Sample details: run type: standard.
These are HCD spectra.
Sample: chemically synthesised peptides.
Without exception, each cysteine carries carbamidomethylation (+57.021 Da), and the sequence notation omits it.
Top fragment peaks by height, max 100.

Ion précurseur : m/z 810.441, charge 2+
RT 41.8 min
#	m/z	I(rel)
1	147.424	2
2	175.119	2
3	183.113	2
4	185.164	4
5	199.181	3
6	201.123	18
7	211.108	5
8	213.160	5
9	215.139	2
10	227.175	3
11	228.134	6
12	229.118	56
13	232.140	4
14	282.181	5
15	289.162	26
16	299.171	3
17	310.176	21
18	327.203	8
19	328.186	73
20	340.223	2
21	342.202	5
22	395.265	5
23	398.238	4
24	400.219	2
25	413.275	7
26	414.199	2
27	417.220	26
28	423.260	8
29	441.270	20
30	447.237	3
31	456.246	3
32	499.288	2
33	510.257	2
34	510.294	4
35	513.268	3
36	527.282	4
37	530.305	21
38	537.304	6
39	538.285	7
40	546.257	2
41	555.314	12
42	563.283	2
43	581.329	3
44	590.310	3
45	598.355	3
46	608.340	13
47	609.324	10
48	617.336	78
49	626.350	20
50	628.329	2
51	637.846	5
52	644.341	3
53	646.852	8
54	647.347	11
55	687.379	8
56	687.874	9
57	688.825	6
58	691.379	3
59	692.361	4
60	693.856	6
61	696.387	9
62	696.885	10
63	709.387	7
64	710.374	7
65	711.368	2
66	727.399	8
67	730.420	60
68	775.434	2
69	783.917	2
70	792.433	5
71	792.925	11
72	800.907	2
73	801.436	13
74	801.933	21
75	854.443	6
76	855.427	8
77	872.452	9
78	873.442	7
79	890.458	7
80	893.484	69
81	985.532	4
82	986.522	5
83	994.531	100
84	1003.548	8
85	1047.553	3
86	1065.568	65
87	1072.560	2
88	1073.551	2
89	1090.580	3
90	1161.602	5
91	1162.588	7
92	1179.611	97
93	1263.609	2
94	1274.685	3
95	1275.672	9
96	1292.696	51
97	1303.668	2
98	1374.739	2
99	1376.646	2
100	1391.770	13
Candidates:
- EVVLNATYISLQGGR	99%
Modifications: none; Chemical formula: C71H118N20O23; Calculated monoisotopic mass: 1618.8679 Da; Observed mass: 1618.867 Da; Order not fixed by the main ion series: E1-V2
Ions assigned: 175.119 = y1 +R, 232.140 = y2 +G, 289.162 = y3 +G, 417.220 = y4 +Q, 530.305 = y5 +L, 617.336 = y6 +S, 730.420 = y7 +I, 893.484 = y8 +Y, 994.531 = y9 +T, 1065.568 = y10 +A, 1179.611 = y11 +N, 590.310 = y11 2+, 1292.696 = y12 +L, 646.852 = y12 2+, 1391.770 = y13 +V, 696.387 = y13 2+, 229.118 = b2 +EV, 328.186 = b3 +V, 441.270 = b4 +L, 555.314 = b5 +N, 626.350 = b6 +A, 727.399 = b7 +T, 890.458 = b8 +Y, 1003.548 = b9 +I, 1090.580 = b10 +S, 1047.553 = y10-H2O, 1161.602 = y11-H2O, 1162.588 = y11-NH3, 1274.685 = y12-H2O, 1275.672 = y12-NH3, 637.846 = y12-H2O 2+, 1374.739 = y13-NH3, 687.379 = y13-H2O 2+, 687.874 = y13-NH3 2+, 211.108 = b2-H2O, 310.176 = b3-H2O, 423.260 = b4-H2O, 537.304 = b5-H2O, 538.285 = b5-NH3, 608.340 = b6-H2O, 609.324 = b6-NH3, 709.387 = b7-H2O, 710.374 = b7-NH3, 872.452 = b8-H2O, 873.442 = b8-NH3, 985.532 = b9-H2O, 986.522 = b9-NH3, 1072.560 = b10-H2O, 1073.551 = b10-NH3, 201.123 = a2, 413.275 = a4, 598.355 = a6, 801.436 = prec-H2O 2+, 801.933 = prec-NH3 2+, 185.164 = internal-VL-CO, 213.160 = internal-VL, 228.134 = internal-LN, 299.171 = internal-LNA, 327.203 = internal-VLN, 398.238 = internal-VLNA, 400.219 = internal-LNAT, 696.885 = y13 2+ isotope